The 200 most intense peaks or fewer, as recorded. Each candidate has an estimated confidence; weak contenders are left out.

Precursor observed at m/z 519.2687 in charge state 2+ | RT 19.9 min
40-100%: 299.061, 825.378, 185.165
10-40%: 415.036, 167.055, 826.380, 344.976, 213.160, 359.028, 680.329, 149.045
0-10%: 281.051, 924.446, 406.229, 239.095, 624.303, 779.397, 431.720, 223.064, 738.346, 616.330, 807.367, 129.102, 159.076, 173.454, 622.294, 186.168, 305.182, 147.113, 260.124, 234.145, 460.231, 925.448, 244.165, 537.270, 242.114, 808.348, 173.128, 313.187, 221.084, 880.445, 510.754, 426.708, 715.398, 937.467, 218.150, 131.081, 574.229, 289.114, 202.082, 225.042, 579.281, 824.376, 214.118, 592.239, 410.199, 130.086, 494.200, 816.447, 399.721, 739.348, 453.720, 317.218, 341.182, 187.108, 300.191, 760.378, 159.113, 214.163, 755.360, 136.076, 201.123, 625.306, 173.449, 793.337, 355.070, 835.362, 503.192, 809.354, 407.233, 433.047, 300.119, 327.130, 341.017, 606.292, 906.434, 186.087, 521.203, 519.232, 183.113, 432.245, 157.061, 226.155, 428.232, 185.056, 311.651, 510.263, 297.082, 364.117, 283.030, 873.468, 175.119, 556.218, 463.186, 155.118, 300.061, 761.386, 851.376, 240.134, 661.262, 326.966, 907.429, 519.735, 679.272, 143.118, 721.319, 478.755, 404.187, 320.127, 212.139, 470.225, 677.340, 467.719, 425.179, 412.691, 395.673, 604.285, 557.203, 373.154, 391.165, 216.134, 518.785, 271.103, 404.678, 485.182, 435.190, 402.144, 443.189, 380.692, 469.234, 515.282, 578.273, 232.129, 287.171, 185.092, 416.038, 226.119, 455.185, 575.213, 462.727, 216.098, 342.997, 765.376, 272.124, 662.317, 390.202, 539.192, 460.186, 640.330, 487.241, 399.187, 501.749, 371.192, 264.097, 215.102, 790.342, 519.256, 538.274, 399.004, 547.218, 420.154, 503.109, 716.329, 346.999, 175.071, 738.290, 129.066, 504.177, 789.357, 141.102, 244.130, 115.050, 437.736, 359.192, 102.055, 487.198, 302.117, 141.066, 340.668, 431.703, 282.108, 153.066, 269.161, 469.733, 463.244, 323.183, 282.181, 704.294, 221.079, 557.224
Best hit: LVSNSMTASK
P(correct): 99%
PTMs: none; Calculated mass: 1036.5223 Da; Mass error: +0.5 ppm; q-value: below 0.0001; Protein match: Tricarboxylate transport protein TctC (SMUL_2356, A0AA86AQ45); Position in protein: 47-56; Order not fixed by the main ion series: none
Fragment assignments: y1-H2O 129.102 | y1-NH3 130.086 | y1 147.113 | a2 185.165 | a2 isotope 186.168 | b2 213.160 | b2 isotope 214.163 | y2-H2O 216.134 | y2 234.145 | int. TAS-H2O 242.114 | int. TAS 260.124 | int. SNS-H2O 271.103 | b3-H2O 282.181 | y3-H2O 287.171 | int. SNS 289.114 | b3 300.191 | int. SMT-H2O 302.117 | y3 305.182 | int. SMT 320.127 | int. SMTA 391.165 | y8-H2O^2 404.187 | y8-NH3^2 404.678 | y4 406.229 | y4 isotope 407.233 | int. SNSM 420.154 | y9-H2O^2 453.720 | y9^2 462.727 | p-H2O^2 510.263 | p-NH3^2 510.754 | y5 537.270 | y5 isotope 538.274 | y6-H2O 606.292 | y6 624.303 | y6 isotope 625.306 | b7-NH3 716.329 | y7-NH3 721.319 | y7 738.346 | y7 isotope 739.348 | y8-H2O 807.367 | y8-NH3 808.348 | y8-NH3 isotope 809.354 | y8 825.378 | y8 isotope 826.380 | y9-H2O 906.434 | y9 924.446 | y9 isotope 925.448

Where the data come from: Species listed for the study: Sulfurospirillum multivorans and Sulfurospirillum cavolei NBRC 109482. Recorded for this sample: material: cells; extract: crude extract, short SDS gel cleanup. The digest was prepared with trypsin. Tandem mass spectra were obtained on Orbitrap Fusion by means of HCD fragmentation.